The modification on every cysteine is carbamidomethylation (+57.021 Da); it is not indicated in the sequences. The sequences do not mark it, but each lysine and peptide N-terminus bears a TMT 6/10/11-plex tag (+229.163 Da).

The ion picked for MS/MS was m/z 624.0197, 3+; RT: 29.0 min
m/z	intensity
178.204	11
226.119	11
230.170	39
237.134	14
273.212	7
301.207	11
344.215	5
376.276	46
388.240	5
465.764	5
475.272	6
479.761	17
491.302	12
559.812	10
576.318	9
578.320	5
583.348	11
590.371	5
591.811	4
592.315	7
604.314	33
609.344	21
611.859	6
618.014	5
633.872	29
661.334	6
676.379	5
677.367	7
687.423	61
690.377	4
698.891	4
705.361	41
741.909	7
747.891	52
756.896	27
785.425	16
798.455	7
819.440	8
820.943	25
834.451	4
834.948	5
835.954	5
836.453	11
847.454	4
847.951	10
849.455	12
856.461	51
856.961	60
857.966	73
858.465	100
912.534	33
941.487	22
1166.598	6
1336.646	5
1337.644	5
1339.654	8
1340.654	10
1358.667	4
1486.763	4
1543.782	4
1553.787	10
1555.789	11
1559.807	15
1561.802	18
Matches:
1. ASSETPRPQPVDK [99%]
Mods: only the fixed ones | Formula: C75[13C]8H138N20[15N]2O26 | Theoretical neutral mass: 1869.0362 Da | Error: +0.6 ppm | Bond coverage: 10 of 12 | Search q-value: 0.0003 | Observed mass: 1869.037 Da | Stretches of unproven order: P6-R7, P8-Q9
Annotated peaks: 226.119 internal-PQ, 230.170 whole tag, 273.212 a1, 301.207 b1, 344.215 y4^2+, 376.276 y1, 388.240 b2, 475.272 b3, 479.761 b7^2+, 491.302 y2, 576.318 a4, 583.348 y8^2+, 590.371 y3, 592.315 b9^2+, 604.314 b4, 618.014 prec-H2O^3+, 633.872 y9^2+, 677.367 a5, 687.423 y4, 690.377 b11^2+, 705.361 b5, 741.909 y11^2+, 747.891 b12^2+, 785.425 y12^2+, 798.455 y5-NH3, 912.534 y6, 941.487 b7-NH3, 1166.598 b9-NH3

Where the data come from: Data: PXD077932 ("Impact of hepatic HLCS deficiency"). Species sampled: Mus musculus. Recorded for this sample: run type: fraction series; material: liver; genotype: Hlcs floxed; time: 24 h fasted; tmt mix: eGFP-injected control and iCre-injected Hlcs liver knockout; fraction: 17. The digesting enzyme was trypsin. Note that the data were acquired on Orbitrap Fusion Lumos with HCD fragmentation.